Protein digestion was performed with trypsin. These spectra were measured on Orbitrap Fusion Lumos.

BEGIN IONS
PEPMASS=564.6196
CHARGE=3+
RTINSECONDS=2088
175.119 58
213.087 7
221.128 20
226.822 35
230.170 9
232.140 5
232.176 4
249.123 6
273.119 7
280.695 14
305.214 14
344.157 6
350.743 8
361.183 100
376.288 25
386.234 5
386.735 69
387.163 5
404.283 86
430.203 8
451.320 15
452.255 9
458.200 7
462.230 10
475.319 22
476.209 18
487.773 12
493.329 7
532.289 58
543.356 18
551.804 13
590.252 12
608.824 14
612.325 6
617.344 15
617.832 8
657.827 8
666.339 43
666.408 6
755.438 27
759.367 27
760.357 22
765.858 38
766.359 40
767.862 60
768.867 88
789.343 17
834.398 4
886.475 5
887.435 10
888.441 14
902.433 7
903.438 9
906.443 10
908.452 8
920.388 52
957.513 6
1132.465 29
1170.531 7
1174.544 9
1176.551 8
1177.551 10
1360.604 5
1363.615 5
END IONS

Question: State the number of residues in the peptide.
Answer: 12 residues long.

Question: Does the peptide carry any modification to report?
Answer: Yes. Modification entry: a TMTpro tag on the N-terminus and deamidation on N9.

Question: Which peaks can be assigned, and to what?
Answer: 175.119: y1 +R | 361.183: y3 +AD | 476.209: y4 +N(deam) | 590.252: y5 +N | 789.343: y7 +AQ | 920.388: y8 +M | 1132.465: y10 +PD | 404.283: b1 +(tmtpro)-V | 280.695: b2++ +R | 386.735: b4++ +PD | 452.255: b5++ +M | 487.773: b6++ +A | 551.804: b7++ +Q | 608.824: b8++ +N | 666.339: b9++ +N(deam) | 759.367: b11++ +AD | 273.119: y2-NH3 | 344.157: y3-NH3 | 458.200: y4-H2O | 543.356: b2-NH3 | 755.438: b4-NH3 | 886.475: b5-NH3 | 957.513: b6-NH3 | 657.827: b9-NH3++ | 376.288: a1 | 213.087: int PD | 305.214: tag ion

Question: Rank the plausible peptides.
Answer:
1) (tmtpro)-VRPDMAQNN(deam)ADR	0.99

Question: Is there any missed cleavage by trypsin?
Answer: No missed cleavages.

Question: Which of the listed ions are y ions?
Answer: y1, y3, y4, y5, y7, y8 and y10.

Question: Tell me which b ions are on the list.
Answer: b1, b2, b4, b5, b6, b7, b8, b9 and b11.

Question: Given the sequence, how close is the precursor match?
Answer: By calculation the m/z is 564.6200, which means an error of -0.7 ppm.